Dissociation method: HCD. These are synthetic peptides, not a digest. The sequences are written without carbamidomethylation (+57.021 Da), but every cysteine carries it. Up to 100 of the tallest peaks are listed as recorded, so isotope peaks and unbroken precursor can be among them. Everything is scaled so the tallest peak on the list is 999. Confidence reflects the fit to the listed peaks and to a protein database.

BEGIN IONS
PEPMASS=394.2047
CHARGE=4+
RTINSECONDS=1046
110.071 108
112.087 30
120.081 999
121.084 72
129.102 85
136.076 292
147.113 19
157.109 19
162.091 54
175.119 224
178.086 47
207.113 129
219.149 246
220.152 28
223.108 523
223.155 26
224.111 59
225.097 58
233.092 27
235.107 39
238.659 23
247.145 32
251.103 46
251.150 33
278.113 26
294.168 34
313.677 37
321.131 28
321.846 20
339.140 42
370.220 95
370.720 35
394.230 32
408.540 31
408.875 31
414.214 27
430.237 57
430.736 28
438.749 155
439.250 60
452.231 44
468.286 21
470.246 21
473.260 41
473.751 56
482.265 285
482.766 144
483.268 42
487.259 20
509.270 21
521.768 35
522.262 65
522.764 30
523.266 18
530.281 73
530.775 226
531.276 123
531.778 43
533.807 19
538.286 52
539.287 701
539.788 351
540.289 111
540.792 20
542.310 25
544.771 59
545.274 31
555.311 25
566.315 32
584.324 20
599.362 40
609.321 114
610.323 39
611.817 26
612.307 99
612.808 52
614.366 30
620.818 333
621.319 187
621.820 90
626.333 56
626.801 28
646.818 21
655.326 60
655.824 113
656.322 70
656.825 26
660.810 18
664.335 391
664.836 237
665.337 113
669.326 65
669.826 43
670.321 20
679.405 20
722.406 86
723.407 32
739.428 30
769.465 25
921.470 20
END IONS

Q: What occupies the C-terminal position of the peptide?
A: Arginine, symbol R.

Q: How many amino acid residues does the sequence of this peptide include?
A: A total of 13 residues.

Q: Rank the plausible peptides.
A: VFSYNSHLASHRR, 99%

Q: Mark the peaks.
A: 175.119 y1, 555.311 y4, 313.677 y5^2, 739.428 y6, 370.220 y6^2, 438.749 y7^2, 482.265 y8^2, 321.846 y8^3, 539.287 y9^2, 620.818 y10^2, 414.214 y10^3, 664.335 y11^2, 247.145 b2, 157.109 y1-18, 538.286 y4-17, 609.321 y5-17, 722.406 y6-17, 430.237 y7-17^2, 473.260 y8-18^2, 473.751 y8-17^2, 530.281 y9-18^2, 530.775 y9-17^2, 611.817 y10-18^2, 612.307 y10-17^2, 655.326 y11-18^2, 655.824 y11-17^2, 219.149 a2, 207.113 int(FS-28), 223.108 int(SY-28), 223.155 int(HL-28), 225.097 int(SH), 233.092 int(SY-18), 235.107 int(FS), 251.103 int(SY), 251.150 int(HL), 278.113 int(YN), 294.168 int(HR), 321.131 int(NSH-18), 339.140 int(NSH), 110.071 H immonium, 112.087 R-17 immonium, 120.081 F immonium, 136.076 Y immonium, 121.084 F immonium M+1, 220.152 a2 M+1, 224.111 int(SY-28) M+1, 370.720 y6^2 M+1, 430.736 y7-17^2 M+1, 439.250 y7^2 M+1, 482.766 y8^2 M+1, 483.268 y8^2 M+2, 531.276 y9-17^2 M+1, 531.778 y9-17^2 M+2, 539.788 y9^2 M+1, 540.289 y9^2 M+2, 540.792 y9^2 M+3, 610.323 y5-17 M+1, 612.808 y10-17^2 M+1, 621.319 y10^2 M+1, 621.820 y10^2 M+2, 656.322 y11-17^2 M+1, 656.825 y11-17^2 M+2, 664.836 y11^2 M+1, 665.337 y11^2 M+2, 723.407 y6-17 M+1

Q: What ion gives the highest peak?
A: It is F immonium at m/z 120.081: the immonium ion of phenylalanine.

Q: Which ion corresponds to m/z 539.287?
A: The peak at m/z 539.287 comes from y9^2, that is, the last 9 residues (NSHLASHRR), charge 2+.

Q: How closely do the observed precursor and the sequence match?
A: By calculation the m/z is 394.2050, which means an error of -0.8 ppm.

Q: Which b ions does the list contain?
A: b2.